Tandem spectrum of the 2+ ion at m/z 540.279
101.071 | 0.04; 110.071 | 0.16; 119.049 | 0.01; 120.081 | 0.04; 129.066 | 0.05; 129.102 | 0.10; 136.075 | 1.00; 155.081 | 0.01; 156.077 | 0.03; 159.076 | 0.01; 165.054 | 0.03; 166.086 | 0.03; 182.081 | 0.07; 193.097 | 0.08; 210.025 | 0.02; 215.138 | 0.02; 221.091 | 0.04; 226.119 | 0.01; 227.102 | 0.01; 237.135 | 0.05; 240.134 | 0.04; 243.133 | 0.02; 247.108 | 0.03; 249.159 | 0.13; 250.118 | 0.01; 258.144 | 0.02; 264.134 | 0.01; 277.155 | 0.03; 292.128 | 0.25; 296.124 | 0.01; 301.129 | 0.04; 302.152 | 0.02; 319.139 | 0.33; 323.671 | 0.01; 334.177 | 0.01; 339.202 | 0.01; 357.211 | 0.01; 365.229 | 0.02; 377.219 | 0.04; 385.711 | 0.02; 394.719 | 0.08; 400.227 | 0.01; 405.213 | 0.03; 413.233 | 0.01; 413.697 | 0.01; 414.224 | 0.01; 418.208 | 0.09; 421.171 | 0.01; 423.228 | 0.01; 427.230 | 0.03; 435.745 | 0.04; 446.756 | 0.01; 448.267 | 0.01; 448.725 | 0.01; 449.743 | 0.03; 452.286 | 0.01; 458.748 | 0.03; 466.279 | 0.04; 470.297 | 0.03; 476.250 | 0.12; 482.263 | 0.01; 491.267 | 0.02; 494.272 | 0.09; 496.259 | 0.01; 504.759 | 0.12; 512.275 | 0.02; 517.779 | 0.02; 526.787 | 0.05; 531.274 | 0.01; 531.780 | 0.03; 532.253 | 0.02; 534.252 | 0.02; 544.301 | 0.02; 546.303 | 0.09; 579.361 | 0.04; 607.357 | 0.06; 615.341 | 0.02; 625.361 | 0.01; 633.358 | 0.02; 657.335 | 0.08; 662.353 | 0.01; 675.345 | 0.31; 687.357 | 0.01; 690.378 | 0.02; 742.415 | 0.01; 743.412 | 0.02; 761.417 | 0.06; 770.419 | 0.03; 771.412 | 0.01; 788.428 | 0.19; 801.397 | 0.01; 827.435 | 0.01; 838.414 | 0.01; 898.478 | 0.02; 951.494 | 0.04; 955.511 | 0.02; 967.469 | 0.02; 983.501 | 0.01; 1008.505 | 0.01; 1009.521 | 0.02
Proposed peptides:
1. AGYIEKVHY 0.99
PTMs: none | Share of listed intensity explained: 77%
Peak annotations:
101.07 a2
110.07 immonium H
129.07 b2
136.08 immonium Y
182.08 y1
193.10 int(GY-CO)
215.14 int(IE-CO)
221.09 int(GY)
237.14 int(VH)
240.13 int(EK-H2O)
243.13 int(IE)
249.16 int(YI-CO)
258.14 int(EK)
264.13 a3
277.16 int(YI)
292.13 b3
301.13 y2-H2O
319.14 y2
334.18 int(GYI)
339.20 int(EKV-H2O)
357.21 int(EKV)
365.23 int(KVH)
377.22 a4
385.71 y6-H2O++
394.72 y6++
405.21 b4
418.21 y3
449.74 b8++
470.30 int(IEKV)
476.25 y7++
494.27 int(EKVH)
504.76 y8++
531.27 p-H2O++
534.25 b5
546.30 y4
657.34 y5-H2O
662.35 b6
675.35 y5
743.41 b7-H2O
761.42 b7
770.42 y6-H2O
788.43 y6
898.48 b8
951.49 y7
1008.51 y8

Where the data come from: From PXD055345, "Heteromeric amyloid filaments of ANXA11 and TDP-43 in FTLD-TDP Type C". Taxonomy: Homo sapiens. Sarkosyl-insoluble filaments were extracted from cortex of individuals with FTLD-TDP Type C and analysed by chymotryptic peptide mass spectrometry. The aim was to identify the proteins that make up the filaments, including ANXA11 together with TDP-43. Runs are STAGE-tip peptide fractions from two individuals. Recorded for this sample: material: prefrontal cortex, sarkosyl-insoluble filament extract; clinical group: FTLD-TDP type C; extract: sarkosyl-insoluble, chymotrypsin digest; fraction: 2. Digestion of the proteins employed chymotrypsin. Instrument used: Q Exactive Plus. Fragmentation used: HCD.